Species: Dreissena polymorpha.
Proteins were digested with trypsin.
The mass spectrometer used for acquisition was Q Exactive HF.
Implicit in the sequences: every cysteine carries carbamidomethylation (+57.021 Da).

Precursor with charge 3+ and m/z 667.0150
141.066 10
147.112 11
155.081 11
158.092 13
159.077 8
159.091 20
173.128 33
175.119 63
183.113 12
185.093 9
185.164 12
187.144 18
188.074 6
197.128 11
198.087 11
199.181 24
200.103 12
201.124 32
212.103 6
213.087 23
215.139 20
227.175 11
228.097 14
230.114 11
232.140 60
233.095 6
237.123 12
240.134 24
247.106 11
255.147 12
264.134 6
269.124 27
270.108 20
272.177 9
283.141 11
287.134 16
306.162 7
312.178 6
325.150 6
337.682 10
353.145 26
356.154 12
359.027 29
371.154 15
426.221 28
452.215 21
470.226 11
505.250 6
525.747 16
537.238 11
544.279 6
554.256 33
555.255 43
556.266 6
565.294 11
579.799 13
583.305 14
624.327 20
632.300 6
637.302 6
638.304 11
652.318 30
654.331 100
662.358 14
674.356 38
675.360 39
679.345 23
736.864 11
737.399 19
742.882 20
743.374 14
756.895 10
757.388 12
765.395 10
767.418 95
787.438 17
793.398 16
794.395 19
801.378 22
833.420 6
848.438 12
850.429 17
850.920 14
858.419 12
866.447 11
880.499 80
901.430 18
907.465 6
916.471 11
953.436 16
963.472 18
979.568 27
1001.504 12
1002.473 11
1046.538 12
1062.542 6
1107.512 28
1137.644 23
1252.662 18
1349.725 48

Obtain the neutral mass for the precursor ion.
1998.023 Da, found by subtracting 1.00728 from the m/z and multiplying the difference by 3.

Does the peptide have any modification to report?
None.

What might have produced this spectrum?
LSGTQYPDGTVLIVENHR [0.99]

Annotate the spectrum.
{"y1-NH3": 158.092, "a2": 173.128, "y1": 175.119, "b2-H2O": 183.113, "b2": 201.124, "b3-H2O": 240.134, "internal GTQ-H2O": 269.124, "internal PDG": 270.108, "internal GTQ": 287.134, "y2": 312.178, "internal PDGT": 371.154, "y3": 426.221, "b5-NH3": 470.226, "internal PDGTVL": 583.305, "b6-H2O": 632.300, "y5-NH3": 637.302, "y5": 654.331, "y12++": 675.360, "y13++": 756.895, "y6": 767.418, "y7": 880.499, "y8": 979.568, "y10": 1137.644, "y11": 1252.662, "y12": 1349.725}

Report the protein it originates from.
Metalloendopeptidase (DPMN_149958, A0A9D4FCS7), residues 1113 to 1130.

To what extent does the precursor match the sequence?
The calculated value is m/z 667.0130, and the resulting error is +3.1 ppm.

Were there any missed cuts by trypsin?
Zero missed sites.

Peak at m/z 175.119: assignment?
You are looking at y1 at m/z 175.119, which corresponds to the last residue (R), charge 1+.